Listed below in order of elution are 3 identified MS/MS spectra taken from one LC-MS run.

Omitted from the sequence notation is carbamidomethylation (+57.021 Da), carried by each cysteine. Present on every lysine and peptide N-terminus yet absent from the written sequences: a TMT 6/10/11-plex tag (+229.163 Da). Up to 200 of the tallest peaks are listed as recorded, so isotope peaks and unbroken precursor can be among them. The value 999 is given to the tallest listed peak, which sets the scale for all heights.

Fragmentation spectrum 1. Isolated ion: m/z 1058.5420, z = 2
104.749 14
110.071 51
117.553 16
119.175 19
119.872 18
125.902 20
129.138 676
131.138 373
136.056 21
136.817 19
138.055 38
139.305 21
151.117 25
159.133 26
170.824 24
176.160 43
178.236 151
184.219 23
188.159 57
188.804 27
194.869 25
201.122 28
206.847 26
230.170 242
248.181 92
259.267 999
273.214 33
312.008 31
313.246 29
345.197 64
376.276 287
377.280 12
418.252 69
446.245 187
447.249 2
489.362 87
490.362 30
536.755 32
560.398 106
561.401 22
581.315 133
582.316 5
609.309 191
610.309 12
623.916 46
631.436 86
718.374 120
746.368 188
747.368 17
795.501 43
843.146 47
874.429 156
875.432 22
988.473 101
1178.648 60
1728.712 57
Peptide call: DTYHQNM[+15.9949]WYAAIK picked at isotope +1, probability 0.95
Peak assignments: 110.071 [imm H]; 129.138 [tag reporter]; 131.138 [tag reporter]; 230.170 [tag ion]; 345.197 [b1]; 376.276 [y1]; 377.280 [y1 13C]; 418.252 [a2]; 446.245 [b2]; 447.249 [b2 13C]; 489.362 [y2]; 490.362 [y2 13C]; 560.398 [y3]; 561.401 [y3 13C]; 581.315 [a3]; 582.316 [a3 13C]; 609.309 [b3]; 610.309 [b3 13C]; 631.436 [y4]; 718.374 [a4]; 746.368 [b4]; 747.368 [b4 13C]; 874.429 [b5]; 875.432 [b5 13C]; 988.473 [b6]

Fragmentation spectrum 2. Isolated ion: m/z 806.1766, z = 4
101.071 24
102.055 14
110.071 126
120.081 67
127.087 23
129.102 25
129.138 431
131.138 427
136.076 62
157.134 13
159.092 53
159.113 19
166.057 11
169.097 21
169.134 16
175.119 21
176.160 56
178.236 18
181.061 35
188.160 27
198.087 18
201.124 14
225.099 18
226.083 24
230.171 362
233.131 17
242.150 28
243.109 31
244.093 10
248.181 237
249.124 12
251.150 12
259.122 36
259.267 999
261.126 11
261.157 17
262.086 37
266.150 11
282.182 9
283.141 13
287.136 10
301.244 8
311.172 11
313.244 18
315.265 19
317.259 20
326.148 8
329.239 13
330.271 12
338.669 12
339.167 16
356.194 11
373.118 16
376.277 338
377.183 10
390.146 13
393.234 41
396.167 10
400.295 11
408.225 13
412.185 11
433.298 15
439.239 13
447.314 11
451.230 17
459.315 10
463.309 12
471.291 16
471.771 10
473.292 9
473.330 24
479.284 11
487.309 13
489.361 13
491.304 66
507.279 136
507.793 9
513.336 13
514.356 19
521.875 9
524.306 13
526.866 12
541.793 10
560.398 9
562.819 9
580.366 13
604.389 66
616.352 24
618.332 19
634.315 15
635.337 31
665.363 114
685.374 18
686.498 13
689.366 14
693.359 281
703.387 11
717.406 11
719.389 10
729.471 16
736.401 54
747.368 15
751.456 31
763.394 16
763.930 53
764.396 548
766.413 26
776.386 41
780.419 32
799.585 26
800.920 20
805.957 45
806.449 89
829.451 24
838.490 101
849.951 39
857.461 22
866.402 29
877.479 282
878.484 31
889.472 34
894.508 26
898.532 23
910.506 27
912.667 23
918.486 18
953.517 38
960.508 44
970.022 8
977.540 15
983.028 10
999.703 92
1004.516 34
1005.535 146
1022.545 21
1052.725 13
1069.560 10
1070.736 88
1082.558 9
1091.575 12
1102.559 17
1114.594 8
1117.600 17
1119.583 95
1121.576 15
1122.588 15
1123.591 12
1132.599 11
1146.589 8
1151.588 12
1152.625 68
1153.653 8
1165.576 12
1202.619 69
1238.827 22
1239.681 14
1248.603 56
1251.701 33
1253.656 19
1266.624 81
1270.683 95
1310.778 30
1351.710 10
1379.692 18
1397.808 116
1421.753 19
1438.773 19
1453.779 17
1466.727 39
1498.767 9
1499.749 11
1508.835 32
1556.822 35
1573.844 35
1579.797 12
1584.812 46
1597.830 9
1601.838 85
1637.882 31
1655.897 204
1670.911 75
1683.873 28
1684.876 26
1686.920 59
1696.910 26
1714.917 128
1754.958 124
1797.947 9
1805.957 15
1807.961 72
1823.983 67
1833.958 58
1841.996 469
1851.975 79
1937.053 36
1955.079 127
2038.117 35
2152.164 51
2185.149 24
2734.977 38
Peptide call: YNWALQNM[+15.9949]ISVEESKDSFLDK picked at isotope +1, probability 0.99
Peak assignments: 101.071 [imm Q]; 102.055 [imm E]; 120.081 [imm F]; 129.138 [tag reporter]; 131.138 [tag reporter]; 136.076 [imm Y]; 159.092 [imm W]; 201.124 [internal IS]; 230.171 [tag ion]; 233.131 [internal M[+15.9949]I-CO]; 242.150 [internal LQ]; 243.109 [internal QN]; 261.126 [internal M[+15.9949]I]; 262.086 [internal NM[+15.9949]]; 356.194 [internal LQN]; 376.277 [y1]; 390.146 [internal QNM[+15.9949]]; 393.234 [b1]; 473.292 [y2-H2O]; 479.284 [a2]; 491.304 [y2]; 507.279 [b2]; 604.389 [y3]; 665.363 [a3]; 689.366 [internal ESKD]; 693.359 [b3]; 703.387 [internal EESK]; 736.401 [a4]; 747.368 [b4-NH3]; 751.456 [y4]; 763.930 [y9 2+]; 764.396 [b4]; 838.490 [y5]; 877.479 [b5]; 878.484 [b5 13C]; 953.517 [y6]; 977.540 [a6]; 1005.535 [b6]; 1102.559 [b7-NH3]; 1119.583 [b7]; 1202.619 [b8-CH4SO]; 1248.603 [b8-H2O]; 1266.624 [b8]; 1310.778 [y7]; 1351.710 [a9]; 1379.692 [b9]; 1397.808 [y8]; 1466.727 [b10]; 1508.835 [y9-H2O]; 1637.882 [y10-H2O]; 1655.897 [y10]; 1754.958 [y11]; 1823.983 [y12-H2O]; 1841.996 [y12]; 1937.053 [y13-H2O]; 1955.079 [y13]; 2038.117 [y14-CH4SO]; 2152.164 [y15-CH4SO]

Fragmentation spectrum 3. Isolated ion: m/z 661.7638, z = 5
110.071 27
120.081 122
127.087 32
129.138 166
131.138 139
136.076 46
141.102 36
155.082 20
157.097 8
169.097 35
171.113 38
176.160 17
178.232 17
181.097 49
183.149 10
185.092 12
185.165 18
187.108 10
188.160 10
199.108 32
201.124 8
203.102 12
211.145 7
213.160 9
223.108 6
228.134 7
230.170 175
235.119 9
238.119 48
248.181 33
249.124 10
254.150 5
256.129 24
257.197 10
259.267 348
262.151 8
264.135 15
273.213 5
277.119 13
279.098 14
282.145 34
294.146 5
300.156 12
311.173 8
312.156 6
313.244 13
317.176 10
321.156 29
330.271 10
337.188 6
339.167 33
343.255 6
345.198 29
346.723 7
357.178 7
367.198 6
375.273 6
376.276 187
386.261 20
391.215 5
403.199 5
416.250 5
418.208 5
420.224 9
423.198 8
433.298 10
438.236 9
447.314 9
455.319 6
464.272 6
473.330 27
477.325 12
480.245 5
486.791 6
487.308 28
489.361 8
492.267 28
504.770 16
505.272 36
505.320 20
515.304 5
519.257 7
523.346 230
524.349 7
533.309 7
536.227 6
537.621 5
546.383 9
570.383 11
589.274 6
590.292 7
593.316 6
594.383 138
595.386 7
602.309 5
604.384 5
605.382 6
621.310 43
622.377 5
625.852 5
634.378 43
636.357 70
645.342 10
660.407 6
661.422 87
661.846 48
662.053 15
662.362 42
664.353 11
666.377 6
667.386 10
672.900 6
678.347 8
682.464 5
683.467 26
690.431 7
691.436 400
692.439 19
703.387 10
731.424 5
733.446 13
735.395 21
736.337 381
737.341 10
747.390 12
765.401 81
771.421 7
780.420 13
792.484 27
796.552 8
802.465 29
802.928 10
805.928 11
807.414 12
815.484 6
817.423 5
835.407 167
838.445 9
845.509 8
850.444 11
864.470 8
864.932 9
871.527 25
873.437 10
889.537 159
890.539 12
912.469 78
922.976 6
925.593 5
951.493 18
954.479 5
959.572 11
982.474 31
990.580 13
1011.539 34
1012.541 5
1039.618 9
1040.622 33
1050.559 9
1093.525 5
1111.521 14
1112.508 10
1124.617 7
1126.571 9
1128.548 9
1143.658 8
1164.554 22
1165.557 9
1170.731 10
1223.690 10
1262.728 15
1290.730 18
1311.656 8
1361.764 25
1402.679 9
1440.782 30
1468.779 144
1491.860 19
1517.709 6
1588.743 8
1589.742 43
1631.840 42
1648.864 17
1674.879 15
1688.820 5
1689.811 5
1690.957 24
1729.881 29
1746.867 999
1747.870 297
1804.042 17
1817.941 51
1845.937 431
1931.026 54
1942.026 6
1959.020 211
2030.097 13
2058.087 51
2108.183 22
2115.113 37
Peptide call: DFEDVFEKYDVIVGPTTPTPAFK picked at isotope +2, probability 0.99
Peak assignments: 120.081 [imm F]; 127.087 [internal GP-CO]; 129.138 [tag reporter]; 131.138 [tag reporter]; 136.076 [imm Y]; 141.102 [internal PA-CO]; 155.082 [internal GP]; 157.097 [internal VG]; 169.097 [internal PA]; 171.113 [internal PT-CO]; 181.097 [internal PT-H2O]; 185.092 [internal TT-H2O]; 185.165 [internal VI-CO]; 199.108 [internal PT]; 203.102 [internal TT]; 213.160 [internal VI]; 230.170 [tag ion]; 238.119 [internal GPT-H2O]; 249.124 [internal FE-CO]; 254.150 [internal VGP]; 256.129 [internal GPT]; 277.119 [internal FE]; 279.098 [internal YD]; 282.145 [internal PTT-H2O]; 300.156 [internal PTT]; 345.198 [b1]; 357.178 [internal GPTT]; 367.198 [internal PTPA]; 376.276 [y1]; 464.272 [a2]; 486.791 [y7-H2O 2+]; 487.308 [internal EK]; 492.267 [b2]; 523.346 [y2]; 524.349 [y2 13C]; 593.316 [a3]; 594.383 [y3]; 595.386 [y3 13C]; 621.310 [b3]; 634.378 [internal FEK]; 636.357 [internal KYD]; 691.436 [y4]; 692.439 [y4 13C]; 731.424 [y16 3+]; 733.446 [internal VFEK]; 736.337 [b4]; 737.341 [b4 13C]; 765.401 [internal EKYD]; 792.484 [y5]; 807.414 [b9-H2O 2+]; 835.407 [b5]; 864.932 [b10-H2O 2+]; 871.527 [y6-H2O]; 889.537 [y6]; 890.539 [y6 13C]; 954.479 [a6]; 982.474 [b6]; 990.580 [y7]; 1111.521 [b7]; 1440.782 [a8]; 1468.779 [b8]; 1631.840 [b9]; 1746.867 [b10]; 1747.870 [b10 13C]; 1817.941 [a11]; 1845.937 [b11]; 1931.026 [a12]; 1959.020 [b12]; 2030.097 [a13]; 2058.087 [b13]; 2115.113 [b14]

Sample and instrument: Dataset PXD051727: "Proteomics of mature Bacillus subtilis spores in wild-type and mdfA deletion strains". organism=Bacillus subtilis PY79. Conditions of this sample: strain: PY79; material: mature spores; extract: high pH reversed-phase peptide fraction; fraction: 5. Digested with trypsin. Data were collected on Orbitrap Fusion.